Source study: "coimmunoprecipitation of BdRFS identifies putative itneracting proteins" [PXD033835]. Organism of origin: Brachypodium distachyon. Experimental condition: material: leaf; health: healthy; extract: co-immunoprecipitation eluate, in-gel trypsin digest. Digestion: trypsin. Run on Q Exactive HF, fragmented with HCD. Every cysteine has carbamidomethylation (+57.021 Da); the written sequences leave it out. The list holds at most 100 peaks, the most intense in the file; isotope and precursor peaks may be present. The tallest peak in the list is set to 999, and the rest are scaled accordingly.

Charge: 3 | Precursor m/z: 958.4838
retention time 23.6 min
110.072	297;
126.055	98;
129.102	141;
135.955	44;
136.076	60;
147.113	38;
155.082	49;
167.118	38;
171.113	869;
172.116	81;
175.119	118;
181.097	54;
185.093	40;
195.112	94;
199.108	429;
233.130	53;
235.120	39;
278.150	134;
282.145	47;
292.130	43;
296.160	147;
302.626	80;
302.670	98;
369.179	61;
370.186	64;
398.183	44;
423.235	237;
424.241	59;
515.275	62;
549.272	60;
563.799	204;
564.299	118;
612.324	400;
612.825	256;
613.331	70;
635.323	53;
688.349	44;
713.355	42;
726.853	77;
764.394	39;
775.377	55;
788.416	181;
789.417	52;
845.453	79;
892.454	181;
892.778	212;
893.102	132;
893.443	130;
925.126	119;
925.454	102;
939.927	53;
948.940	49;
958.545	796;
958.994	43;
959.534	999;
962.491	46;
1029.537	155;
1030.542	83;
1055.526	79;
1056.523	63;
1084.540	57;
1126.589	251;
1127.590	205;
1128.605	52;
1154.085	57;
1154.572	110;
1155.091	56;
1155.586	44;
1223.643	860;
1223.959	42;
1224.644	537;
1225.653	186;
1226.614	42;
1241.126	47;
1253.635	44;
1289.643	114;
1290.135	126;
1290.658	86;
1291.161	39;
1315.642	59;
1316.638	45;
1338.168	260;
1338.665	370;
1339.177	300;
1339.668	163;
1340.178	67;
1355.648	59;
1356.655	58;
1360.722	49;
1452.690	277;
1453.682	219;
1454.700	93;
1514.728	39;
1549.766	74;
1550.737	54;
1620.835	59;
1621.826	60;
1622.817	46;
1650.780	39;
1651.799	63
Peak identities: y1 175.119, y3 423.235, y5 635.323, y7 845.453, y9 1029.537, y9^2 515.275, y10 1126.589, y10^2 563.799, y11 1223.643, y11^2 612.324, y14 1620.835, y20^2 1154.085, y22^2 1241.126, y23^2 1289.643, y24^2 1338.168, y24^3 892.454, b2 199.108, b3 296.160, b10 962.491, b15 1650.780, b2-18 181.097, b3-18 278.150, b6-18 549.272, a2 171.113, int PG 155.082, int PP-28 167.118, int PS 185.093, int PP 195.112, int HP 235.120, int PPS 282.145, int YQ 292.130, int PPSS 369.179, int PYH 398.183, immonium H 110.072, immonium Y 136.076, a2 iso1 172.116, y3 iso1 424.241, y10^2 iso1 564.299, y11^2 iso1 612.825, y11^2 iso2 613.331, y9 iso1 1030.542, y10 iso1 1127.590, y11 iso1 1224.644, y11 iso2 1225.653, y23^2 iso1 1290.135, y24^2 iso1 1338.665, y24^2 iso2 1339.177, y24^2 iso3 1339.668, y14 iso1 1621.826, y14 iso2 1622.817
Sequence: TPPPSSPGQLYQPYHPPPSPLPDTFR
How sure: confident, 99%
Also possible: none
Modified residues: none | Calculated monoisotopic mass: 2872.4184 Da | Precursor mass error: +3.9 ppm | Share of listed intensity explained: 60% | Backbone bonds with an ion: 13 of 25 | From protein: Rubisco accumulation factor 1 C-terminal domain-containing protein (LOC100844485, I1I4C8) | Residues the ladder does not order: T1-P2, P7-L10, Y11-Q12, P13-H15, P18-S19, P20-L21, P22-D23, T24-F25